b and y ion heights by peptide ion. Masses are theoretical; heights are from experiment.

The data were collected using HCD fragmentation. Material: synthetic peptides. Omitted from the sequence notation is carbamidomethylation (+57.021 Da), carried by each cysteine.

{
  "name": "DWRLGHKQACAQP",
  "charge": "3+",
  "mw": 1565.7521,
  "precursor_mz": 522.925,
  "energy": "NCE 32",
  "peak_list": [[116.071, 999, "y1+"], [302.114, 10, "b2+"], [383.193, 20, "b6++"], [447.241, 30, "b7++"], [458.215, 60, "b3+"], [511.270, 50, "b8++"], [546.789, 90, "b9++"], [571.299, 30, "b4+"], [626.804, 130, "b10++"], [628.320, 30, "b5+"], [662.322, 280, "b11++"], [726.352, 270, "b12++"], [765.379, 80, "b6+"], [893.474, 20, "b7+"], [1021.533, 10, "b8+"]]
}

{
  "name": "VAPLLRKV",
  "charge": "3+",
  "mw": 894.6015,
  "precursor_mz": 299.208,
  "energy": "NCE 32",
  "peak_list": [[118.086, 10, "y1+"], [171.113, 80, "b2+"], [246.181, 80, "y2+"], [314.729, 40, "y5++"], [363.255, 220, "y6++"], [402.282, 100, "y3+"], [515.366, 709, "y4+"], [628.450, 999, "y5+"], [725.503, 110, "y6+"]]
}

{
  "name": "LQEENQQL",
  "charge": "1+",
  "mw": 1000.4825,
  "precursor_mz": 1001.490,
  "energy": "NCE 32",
  "peak_list": [[242.150, 999, "b2+"], [260.160, 170, "y2+"], [371.193, 659, "b3+"], [388.219, 130, "y3+"], [500.235, 280, "b4+"], [502.262, 120, "y4+"], [614.278, 500, "b5+"], [631.305, 140, "y5+"], [742.337, 599, "b6+"], [870.395, 150, "b7+"]]
}

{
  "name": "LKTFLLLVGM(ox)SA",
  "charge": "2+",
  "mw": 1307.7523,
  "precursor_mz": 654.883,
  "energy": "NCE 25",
  "peak_list": [[177.087, 370, "y2+"], [242.186, 300, "b2+"], [324.122, 140, "y3+"], [381.144, 769, "y4+"], [480.212, 789, "y5+"], [490.302, 160, "b4+"], [593.296, 819, "y6+"], [603.386, 350, "b5+"], [706.380, 350, "y7+"], [716.471, 849, "b6+"], [819.464, 130, "y8+"], [829.555, 729, "b7+"], [928.623, 999, "b8+"], [1067.581, 120, "y10+"], [1132.680, 270, "b10+"]]
}

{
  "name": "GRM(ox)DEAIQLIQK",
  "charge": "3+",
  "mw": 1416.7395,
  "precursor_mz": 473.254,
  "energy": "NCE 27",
  "peak_list": [[147.113, 110, "y1+"], [238.600, 10, "b4++"], [251.173, 10, "y4++"], [275.171, 140, "y2+"], [303.121, 60, "b5++"], [315.203, 40, "y5++"], [338.640, 160, "b6++"], [361.165, 20, "b3+"], [371.745, 70, "y6++"], [388.255, 200, "y3+"], [395.182, 90, "b7++"], [459.211, 70, "b8++"], [476.192, 80, "b4+"], [501.340, 370, "y4+"], [515.753, 50, "b9++"], [605.235, 230, "b5+"], [629.398, 609, "y5+"], [676.272, 999, "b6+"], [742.482, 170, "y6+"], [789.356, 180, "b7+"], [813.519, 60, "y7+"], [917.415, 70, "b8+"], [1030.499, 30, "b9+"]]
}

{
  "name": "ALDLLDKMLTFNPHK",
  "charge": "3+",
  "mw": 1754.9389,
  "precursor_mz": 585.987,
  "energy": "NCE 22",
  "peak_list": [[147.113, 70, "y1+"], [185.128, 190, "b2+"], [300.155, 150, "b3+"], [321.672, 10, "y5++"], [372.195, 60, "y6++"], [381.224, 40, "y3+"], [413.239, 50, "b4+"], [428.737, 30, "y7++"], [494.258, 10, "y8++"], [495.267, 30, "y4+"], [526.324, 30, "b5+"], [557.812, 30, "b10++"], [558.305, 100, "y9++"], [615.819, 130, "y10++"], [641.350, 10, "b6+"], [642.336, 110, "y5+"], [672.361, 220, "y11++"], [728.903, 170, "y12++"], [743.383, 160, "y6+"], [769.445, 40, "b7+"], [786.416, 999, "y13++"], [805.424, 60, "b14++"], [842.958, 30, "y14++"], [856.468, 40, "y7+"], [900.486, 90, "b8+"], [1013.570, 40, "b9+"]]
}

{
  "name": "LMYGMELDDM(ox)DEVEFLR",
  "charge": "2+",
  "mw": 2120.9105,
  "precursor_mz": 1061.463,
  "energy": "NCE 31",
  "peak_list": [[175.119, 666, "y1+"], [245.132, 959, "b2+"], [288.203, 343, "y2+"], [408.195, 81, "b3+"], [435.271, 919, "y3+"], [465.217, 242, "b4+"], [564.314, 818, "y4+"], [663.382, 404, "y5+"], [725.300, 202, "b6+"], [792.425, 807, "y6+"], [907.452, 474, "y7+"], [939.400, 71, "y15++"], [1054.487, 313, "y8+"], [1169.514, 596, "y9+"], [1284.541, 999, "y10+"], [1397.625, 646, "y11+"], [1526.668, 343, "y12+"], [1714.730, 81, "y14+"]]
}

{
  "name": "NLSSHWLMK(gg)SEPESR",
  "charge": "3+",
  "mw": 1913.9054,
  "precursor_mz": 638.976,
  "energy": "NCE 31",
  "peak_list": [[175.119, 40, "y1+"], [228.134, 200, "b2+"], [244.627, 100, "y4++"], [262.151, 180, "y2+"], [473.733, 170, "y7++"], [488.246, 879, "y4+"], [539.257, 190, "b5+"], [606.303, 50, "b9++"], [617.289, 220, "y5+"], [688.835, 50, "y10++"], [704.321, 669, "y6+"], [714.340, 50, "b11++"], [725.337, 80, "b6+"], [757.364, 160, "y11++"], [800.880, 160, "y12++"], [838.421, 240, "b7+"], [844.396, 999, "y13++"], [900.939, 100, "y14++"], [946.459, 160, "y7+"], [969.461, 210, "b8+"], [1077.499, 130, "y8+"], [1190.583, 90, "y9+"], [1376.663, 50, "y10+"]]
}

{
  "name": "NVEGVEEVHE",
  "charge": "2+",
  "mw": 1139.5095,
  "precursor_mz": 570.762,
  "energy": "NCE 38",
  "peak_list": [[148.060, 360, "y1+"], [214.119, 290, "b2+"], [285.119, 999, "y2+"], [343.161, 70, "b3+"], [384.188, 200, "y3+"], [400.183, 30, "b4+"], [513.230, 70, "y4+"], [642.273, 100, "y5+"], [741.341, 30, "y6+"], [798.363, 150, "y7+"], [927.405, 160, "y8+"]]
}

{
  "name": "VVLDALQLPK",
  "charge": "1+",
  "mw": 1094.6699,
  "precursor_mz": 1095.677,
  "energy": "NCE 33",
  "peak_list": [[147.113, 50, "y1+"], [199.144, 180, "b2+"], [244.166, 470, "y2+"], [312.228, 100, "b3+"], [357.250, 260, "y3+"], [427.255, 280, "b4+"], [485.308, 280, "y4+"], [498.292, 999, "b5+"], [598.392, 150, "y5+"], [611.376, 869, "b6+"], [669.429, 250, "y6+"], [739.435, 859, "b7+"], [784.456, 70, "y7+"], [852.519, 490, "b8+"], [897.540, 80, "y8+"]]
}